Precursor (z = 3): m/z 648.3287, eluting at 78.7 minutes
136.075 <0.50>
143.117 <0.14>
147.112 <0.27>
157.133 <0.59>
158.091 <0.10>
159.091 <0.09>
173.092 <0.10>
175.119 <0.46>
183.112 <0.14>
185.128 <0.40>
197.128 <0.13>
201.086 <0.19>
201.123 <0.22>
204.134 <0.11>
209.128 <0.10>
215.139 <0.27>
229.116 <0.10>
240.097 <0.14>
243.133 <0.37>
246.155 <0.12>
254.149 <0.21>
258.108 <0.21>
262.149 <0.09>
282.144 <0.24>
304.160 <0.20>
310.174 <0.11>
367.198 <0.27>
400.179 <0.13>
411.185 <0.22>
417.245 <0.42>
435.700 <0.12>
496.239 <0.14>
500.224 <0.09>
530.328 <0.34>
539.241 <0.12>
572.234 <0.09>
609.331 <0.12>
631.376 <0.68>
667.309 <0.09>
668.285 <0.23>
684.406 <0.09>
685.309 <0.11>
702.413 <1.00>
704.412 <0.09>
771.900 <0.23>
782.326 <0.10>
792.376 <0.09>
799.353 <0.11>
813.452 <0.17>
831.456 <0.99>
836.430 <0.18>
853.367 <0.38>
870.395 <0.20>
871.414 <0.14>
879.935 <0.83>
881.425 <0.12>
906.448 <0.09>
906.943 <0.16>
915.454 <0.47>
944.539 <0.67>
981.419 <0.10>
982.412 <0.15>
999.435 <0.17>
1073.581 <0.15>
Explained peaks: 175.119 [y1] | 304.160 [y2] | 417.245 [y3] | 209.128 [y3^2+] | 530.328 [y4] | 631.376 [y5] | 702.413 [y6] | 831.456 [y7] | 944.539 [y8] | 1073.581 [y9] | 685.309 [b5] | 799.353 [b6] | 870.395 [b7] | 999.435 [b8] | 158.091 [y1-NH3] | 684.406 [y6-H2O] | 813.452 [y7-H2O] | 411.185 [b3-NH3] | 539.241 [b4-NH3] | 667.309 [b5-H2O] | 668.285 [b5-NH3] | 782.326 [b6-NH3] | 853.367 [b7-NH3] | 981.419 [b8-H2O] | 982.412 [b8-NH3] | 173.092 [AT internal] | 197.128 [TL-H2O internal] | 201.086 [AE internal] | 215.139 [TL internal] | 240.097 [QE-H2O internal] | 243.133 [EL internal] | 258.108 [QE internal]
Peptide: QLE[+57.0215]QENAELEATLLER, doubtful, 35%
Measured neutral mass: 1941.964 Da

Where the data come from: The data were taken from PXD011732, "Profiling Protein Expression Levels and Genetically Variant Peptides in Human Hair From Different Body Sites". Sample organism: Homo sapiens. Proteins were proteolysed with trypsin. Mass spectrometer: Q Exactive. Fragmentation method: HCD.